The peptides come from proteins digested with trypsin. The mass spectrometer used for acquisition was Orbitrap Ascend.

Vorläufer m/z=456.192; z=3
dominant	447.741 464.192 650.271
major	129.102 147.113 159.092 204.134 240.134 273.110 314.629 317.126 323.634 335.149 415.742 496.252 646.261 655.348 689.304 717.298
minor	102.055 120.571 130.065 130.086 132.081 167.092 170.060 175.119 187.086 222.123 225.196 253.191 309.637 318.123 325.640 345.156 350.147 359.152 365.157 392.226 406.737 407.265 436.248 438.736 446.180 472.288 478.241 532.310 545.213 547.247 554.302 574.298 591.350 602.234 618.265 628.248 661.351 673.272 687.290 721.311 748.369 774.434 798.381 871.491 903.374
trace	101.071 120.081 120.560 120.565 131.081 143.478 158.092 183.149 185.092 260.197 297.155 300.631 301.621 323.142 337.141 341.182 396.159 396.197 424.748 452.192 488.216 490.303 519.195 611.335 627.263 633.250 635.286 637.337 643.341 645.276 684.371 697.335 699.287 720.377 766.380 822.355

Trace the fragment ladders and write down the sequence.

The precursor sits at m/z 456.192 with charge 3+, so the neutral mass is 1365.554 Da.

Here is the y series, read from the C-terminus and starting from water plus a proton (19.018):
y1 175.119: +156.101 = R
y2 335.149: +160.030 = C(+57.02)
y3 464.192: +129.043 = E
y4 650.271: +186.079 = W
y5 721.311: +71.040 = A
y6 822.355: +101.044 = T
Last y ion to whole peptide (MH+): 544.21 = a gap of unknown composition

From the N-terminus, the b series, with one proton (1.007) as its origin:
b(n) 545.213: +544.206 = a gap of unknown composition
b(n) 646.261: +101.048 = T
b(n) 717.298: +71.037 = A
b(n) 903.374: +186.076 = W
From the final b ion to the whole peptide (MH+ minus water): 445.18 = a gap of unknown composition

Combined: [544.206 Da]TAWEC[+57.0215]R. These steps give only the mass of each gap.

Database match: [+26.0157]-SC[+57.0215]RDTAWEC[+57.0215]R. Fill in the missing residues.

[+26.0157]-SC[+57.0215]RD accounts for the 544.206 gap (calc. 544.206).
Peptide mass: 1365.555 Da (calculated).

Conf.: strong
Explained peaks: 102.055 E immonium; 158.092 y(1)-NH3; 159.092 W immonium; 175.119 y(1); 273.110 b(4)++; 314.629 b(5)-H2O++; 317.126 y(4)-NH3++; 318.123 y(2)-NH3; 323.634 b(5)++; 325.640 y(4)++; 335.149 y(2); 350.147 b(6)-H2O++; 359.152 b(6)++; 446.180 y(3)-H2O; 452.192 b(7)++; 464.192 y(3); 488.216 int. TAWE; 545.213 b(4); 547.247 y(8)++; 618.265 a(5); 627.263 y(9)++; 628.248 b(5)-H2O; 633.250 y(4)-NH3; 646.261 b(5); 650.271 y(4); 689.304 a(6); 699.287 b(6)-H2O; 717.298 b(6); 721.311 y(5); 822.355 y(6); 903.374 b(7)